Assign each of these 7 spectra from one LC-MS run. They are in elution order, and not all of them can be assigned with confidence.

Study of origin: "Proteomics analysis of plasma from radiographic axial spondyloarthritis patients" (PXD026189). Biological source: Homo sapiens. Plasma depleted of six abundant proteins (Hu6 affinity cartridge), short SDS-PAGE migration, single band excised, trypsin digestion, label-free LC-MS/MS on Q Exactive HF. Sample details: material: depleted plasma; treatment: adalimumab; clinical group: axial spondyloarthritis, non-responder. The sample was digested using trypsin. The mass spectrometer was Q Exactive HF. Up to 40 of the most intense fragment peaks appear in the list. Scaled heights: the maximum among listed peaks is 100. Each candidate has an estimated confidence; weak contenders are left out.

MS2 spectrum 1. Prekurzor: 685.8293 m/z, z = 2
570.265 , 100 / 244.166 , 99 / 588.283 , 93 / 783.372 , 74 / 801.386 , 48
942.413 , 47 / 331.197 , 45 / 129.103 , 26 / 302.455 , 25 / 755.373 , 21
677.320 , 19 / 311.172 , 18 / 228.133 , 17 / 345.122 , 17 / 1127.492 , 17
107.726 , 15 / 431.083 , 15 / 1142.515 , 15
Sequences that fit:
* NPSRN[Deamidated]NVPC[Carbamidomethyl]SPK [0.65]
* N[Deamidated]PSRNNVPC[Carbamidomethyl]SPK [0.05]
* NPSRNN[Deamidated]VPC[Carbamidomethyl]SPK [0.05]
* something unlisted [0.25]
Positional isomers that this scan does not fully resolve.
Labelled peaks, taking the likeliest candidate:
y1-H2O	129.103
y2	244.166
int. NVP	311.172
y3	331.197
int. PC[Carbamidomethyl]S	345.122
b5	570.265
y5	588.283
p-NH3(2+)	677.320
b7	783.372
y7	801.386
b10	1127.492
y10-NH3	1142.515

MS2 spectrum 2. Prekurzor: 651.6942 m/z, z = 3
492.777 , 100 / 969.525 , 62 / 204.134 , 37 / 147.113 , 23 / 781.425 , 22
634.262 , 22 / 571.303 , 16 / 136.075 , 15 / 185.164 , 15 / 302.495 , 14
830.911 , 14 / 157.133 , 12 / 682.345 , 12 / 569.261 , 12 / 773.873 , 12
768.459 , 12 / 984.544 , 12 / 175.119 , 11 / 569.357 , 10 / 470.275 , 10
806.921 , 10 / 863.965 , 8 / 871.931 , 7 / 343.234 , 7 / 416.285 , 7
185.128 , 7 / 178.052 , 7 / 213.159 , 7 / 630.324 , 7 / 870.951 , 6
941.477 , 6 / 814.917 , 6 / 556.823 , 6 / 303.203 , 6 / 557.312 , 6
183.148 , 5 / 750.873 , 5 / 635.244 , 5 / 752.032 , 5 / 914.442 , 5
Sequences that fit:
* KVLLDGVQ[Deamidated]N[Deamidated]PRAEDLVGK [0.85]
* something unlisted [0.15]
Formula: C85H145N23O29; Precursor mass error: +1.5 ppm
Labelled peaks:
y1	147.113
int. VL-CO	185.164
y2	204.134
int. VL	213.159
y3	303.203
y4	416.285
y9(2+)	492.777
b9	969.525
y9	984.544

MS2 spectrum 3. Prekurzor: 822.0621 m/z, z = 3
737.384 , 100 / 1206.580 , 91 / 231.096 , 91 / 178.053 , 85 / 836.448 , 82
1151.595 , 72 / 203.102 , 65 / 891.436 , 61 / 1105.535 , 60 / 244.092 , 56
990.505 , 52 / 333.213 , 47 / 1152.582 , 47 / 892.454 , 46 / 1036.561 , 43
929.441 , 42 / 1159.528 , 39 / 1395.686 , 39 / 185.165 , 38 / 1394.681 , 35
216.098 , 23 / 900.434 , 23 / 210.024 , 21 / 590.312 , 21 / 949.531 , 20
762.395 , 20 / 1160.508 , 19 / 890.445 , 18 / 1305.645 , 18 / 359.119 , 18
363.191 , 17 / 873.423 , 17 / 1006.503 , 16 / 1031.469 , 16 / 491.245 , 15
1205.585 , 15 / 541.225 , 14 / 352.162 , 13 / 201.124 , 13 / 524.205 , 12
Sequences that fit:
* TEIDKPSQ[Deamidated]MQVTDVQ[Deamidated]DNSISVK [0.80]
* something unlisted [0.20]
Labelled peaks:
a2	203.102
b2	231.096
y3	333.213
int. Q[Deamidated]DN	359.119
y7	762.395
y8-H2O	873.423
y8	891.436
b8	900.434
y9	990.505
b9	1031.469
y10	1105.535
b10	1159.528
y11	1206.580
y12	1305.645

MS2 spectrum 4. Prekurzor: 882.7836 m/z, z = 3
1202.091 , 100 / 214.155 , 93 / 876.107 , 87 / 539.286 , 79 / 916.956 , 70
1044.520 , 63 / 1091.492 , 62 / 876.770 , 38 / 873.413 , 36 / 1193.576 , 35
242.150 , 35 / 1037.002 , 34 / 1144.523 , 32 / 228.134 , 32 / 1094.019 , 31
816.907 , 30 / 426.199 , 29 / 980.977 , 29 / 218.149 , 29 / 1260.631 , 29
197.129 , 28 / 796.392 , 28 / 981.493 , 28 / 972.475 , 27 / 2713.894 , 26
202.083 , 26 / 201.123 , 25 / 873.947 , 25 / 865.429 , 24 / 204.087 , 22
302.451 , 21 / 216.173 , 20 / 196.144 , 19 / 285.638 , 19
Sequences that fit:
* SISIVGSYVGNRADTREALDFFAR isolated at M+2 [0.25]
* SISIVGSYVGN[Deamidated]RADTREALDFFAR isolated at M+1 [0.20]
* something unlisted [0.55]
A deamidated peptide is hard to tell from a heavier isotope of the unmodified one.
Labelled peaks, taking the likeliest candidate:
b2	201.123
p-H2O(3+)	876.107
y18(2+)	1044.520

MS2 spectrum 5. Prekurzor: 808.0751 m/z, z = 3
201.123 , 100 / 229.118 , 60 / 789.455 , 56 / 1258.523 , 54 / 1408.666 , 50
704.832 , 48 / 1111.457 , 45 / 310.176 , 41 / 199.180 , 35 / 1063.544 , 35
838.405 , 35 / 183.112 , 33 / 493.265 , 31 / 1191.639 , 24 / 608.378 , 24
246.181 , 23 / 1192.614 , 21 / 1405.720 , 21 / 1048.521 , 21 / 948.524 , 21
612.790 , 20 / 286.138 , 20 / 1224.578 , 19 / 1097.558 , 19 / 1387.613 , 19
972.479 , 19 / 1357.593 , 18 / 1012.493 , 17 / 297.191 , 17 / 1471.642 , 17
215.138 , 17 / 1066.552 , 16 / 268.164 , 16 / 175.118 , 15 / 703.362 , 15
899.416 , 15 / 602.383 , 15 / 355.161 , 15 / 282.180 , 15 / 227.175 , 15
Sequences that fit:
* EVVADSVW[Dioxidation]VDVKDSC[Carbamidomethyl]VGSLVVK [0.35]
* something unlisted [0.65]
Labelled peaks:
a2	201.123
b2	229.118
y2	246.181
int. VAD	286.138
b3-H2O	310.176
y6	602.383
y13(2+)	703.362
y9	948.524
y18(2+)	1012.493
y10	1063.544
y20(2+)	1097.558
y11	1191.639
y13	1405.720

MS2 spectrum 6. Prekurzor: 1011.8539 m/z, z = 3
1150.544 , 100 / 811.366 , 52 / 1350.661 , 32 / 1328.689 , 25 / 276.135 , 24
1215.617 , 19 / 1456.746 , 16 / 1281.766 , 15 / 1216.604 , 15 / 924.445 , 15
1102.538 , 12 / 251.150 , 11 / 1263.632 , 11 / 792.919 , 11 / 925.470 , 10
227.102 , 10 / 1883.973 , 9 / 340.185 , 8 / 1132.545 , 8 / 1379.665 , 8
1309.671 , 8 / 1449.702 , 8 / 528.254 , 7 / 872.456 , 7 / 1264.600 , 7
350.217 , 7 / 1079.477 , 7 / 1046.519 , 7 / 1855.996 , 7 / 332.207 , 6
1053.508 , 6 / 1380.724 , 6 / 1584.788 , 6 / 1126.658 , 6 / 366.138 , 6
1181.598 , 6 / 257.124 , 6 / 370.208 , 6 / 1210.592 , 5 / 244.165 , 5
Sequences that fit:
* FQVDNNN[Deamidated]RLLLQQVSLPELPGEYSMK [0.35]
* FQVDN[Deamidated]NNRLLLQQVSLPELPGEYSMK [0.35]
* FQVDNN[Deamidated]NRLLLQQVSLPELPGEYSMK [0.25]
Positional isomers that this scan does not fully resolve.
Labelled peaks, taking the likeliest candidate:
int. PE	227.102
int. QQ	257.124
b2	276.135
int. LPE	340.185
int. LQQ	370.208
y4	528.254
b13(2+)	792.919
y7	811.366
y8	924.445
y9	1053.508
b9	1102.538
y10-H2O	1132.545
y10	1150.544
b10	1215.617
y11	1263.632
b11	1328.689
y12	1350.661
y13	1449.702
b12	1456.746
b13	1584.788
a16	1855.996
b16	1883.973

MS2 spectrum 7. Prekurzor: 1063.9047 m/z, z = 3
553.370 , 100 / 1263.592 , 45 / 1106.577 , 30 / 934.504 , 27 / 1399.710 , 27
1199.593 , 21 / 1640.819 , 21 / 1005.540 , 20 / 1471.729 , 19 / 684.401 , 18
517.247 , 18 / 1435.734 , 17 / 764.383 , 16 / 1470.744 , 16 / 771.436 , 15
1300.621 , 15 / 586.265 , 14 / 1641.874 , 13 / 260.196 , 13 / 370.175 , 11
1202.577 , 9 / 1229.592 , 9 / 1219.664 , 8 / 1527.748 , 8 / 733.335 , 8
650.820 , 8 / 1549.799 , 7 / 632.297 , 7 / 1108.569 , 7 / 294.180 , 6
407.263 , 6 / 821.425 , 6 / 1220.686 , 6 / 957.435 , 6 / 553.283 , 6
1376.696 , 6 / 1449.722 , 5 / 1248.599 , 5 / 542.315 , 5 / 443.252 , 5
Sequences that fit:
* TVIEVDERGTEAVAGILSEITAYSMPPVIK isolated at M+1 [0.99]
Formula: C141H234N34O47S
Labelled peaks:
y2	260.196
int. PPV	294.180
int. PPVI	407.263
b4	443.252
b5	542.315
y5	553.370
b12(2+)	650.820
y6	684.401
b15(2+)	764.383
y7	771.436
y8	934.504
y9	1005.540
y10	1106.577
y11	1219.664
b11	1229.592
b12	1300.621
b13	1399.710
y13	1435.734
b14	1470.744
b15	1527.748
b16	1640.819